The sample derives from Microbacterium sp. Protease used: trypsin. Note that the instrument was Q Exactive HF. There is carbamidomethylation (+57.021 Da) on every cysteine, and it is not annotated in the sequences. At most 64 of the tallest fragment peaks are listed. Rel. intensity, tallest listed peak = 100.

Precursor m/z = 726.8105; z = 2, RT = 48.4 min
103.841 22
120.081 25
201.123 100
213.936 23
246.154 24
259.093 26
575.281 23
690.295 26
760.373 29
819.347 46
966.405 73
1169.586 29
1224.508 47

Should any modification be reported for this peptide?
The answer is no.

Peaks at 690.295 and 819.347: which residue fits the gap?
The distance between the peaks is 129.052, which fits the residue mass of glutamate (E), 129.043.

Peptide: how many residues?
Residues: 12.

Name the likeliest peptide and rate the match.
EVEEFEDEAEAR
Probability correct: 0.99

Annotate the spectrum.
201.123 a2 | 966.405 y8 | 1224.508 y10 | 819.347 y7 | 259.093 internal-EE | 690.295 y6 | 120.081 Imm-F | 246.154 y2 | 575.281 y5